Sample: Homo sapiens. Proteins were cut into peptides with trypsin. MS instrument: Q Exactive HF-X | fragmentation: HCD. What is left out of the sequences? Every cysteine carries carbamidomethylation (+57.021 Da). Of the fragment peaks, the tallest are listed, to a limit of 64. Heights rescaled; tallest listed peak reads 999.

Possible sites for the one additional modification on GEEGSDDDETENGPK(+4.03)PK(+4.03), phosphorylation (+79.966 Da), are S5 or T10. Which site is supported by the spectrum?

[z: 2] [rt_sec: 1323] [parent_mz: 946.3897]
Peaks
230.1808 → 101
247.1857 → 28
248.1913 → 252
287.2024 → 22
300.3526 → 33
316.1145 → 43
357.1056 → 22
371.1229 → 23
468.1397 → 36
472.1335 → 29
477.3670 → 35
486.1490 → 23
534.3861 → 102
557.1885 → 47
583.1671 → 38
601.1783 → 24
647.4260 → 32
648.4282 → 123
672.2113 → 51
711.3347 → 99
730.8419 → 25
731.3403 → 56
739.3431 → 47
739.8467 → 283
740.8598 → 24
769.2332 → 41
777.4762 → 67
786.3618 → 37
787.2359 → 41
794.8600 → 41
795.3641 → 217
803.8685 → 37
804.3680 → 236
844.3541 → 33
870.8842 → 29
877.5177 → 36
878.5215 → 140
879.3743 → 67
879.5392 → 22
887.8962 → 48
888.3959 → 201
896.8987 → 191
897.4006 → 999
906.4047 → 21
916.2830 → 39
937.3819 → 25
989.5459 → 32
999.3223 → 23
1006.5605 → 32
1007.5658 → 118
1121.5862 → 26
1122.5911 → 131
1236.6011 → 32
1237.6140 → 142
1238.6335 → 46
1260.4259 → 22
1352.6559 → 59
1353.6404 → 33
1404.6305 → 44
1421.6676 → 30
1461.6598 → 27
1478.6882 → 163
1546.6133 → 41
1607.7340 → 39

Judged by y8 at 878.5215, y10 at 1122.5911 and y11 at 1237.6140, the fit is to S5 and not to T10. Result: site S5, GEEGS(+79.97)DDDETENGPK(+4.03)PK(+4.03).

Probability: 99%
Labelled peaks: y2-H2O = 230.1808, y2 = 248.1913, int. GPK(+4.03) = 287.2024, b3 = 316.1145, y4 = 477.3670, y5 = 534.3861, b6-H3PO4 = 557.1885, y6 = 648.4282, b7-H3PO4 = 672.2113, y13-H3PO4 2+ = 711.3347, y14-H3PO4 2+ = 739.8467, y7 = 777.4762, b8-H3PO4 = 787.2359, y15-H3PO4 2+ = 804.3680, y15-H2O 2+ = 844.3541, y8 = 878.5215, parent-H3PO4 2+ = 897.4006, b9-H3PO4 = 916.2830, parent-H2O 2+ = 937.3819, y9-H2O = 989.5459, y9 = 1007.5658, y10 = 1122.5911, y11 = 1237.6140, b12-H3PO4 = 1260.4259, y12 = 1352.6559, y13-H3PO4 = 1421.6676, y14-H3PO4 = 1478.6882, b15-H3PO4 = 1546.6133, y15-H3PO4 = 1607.7340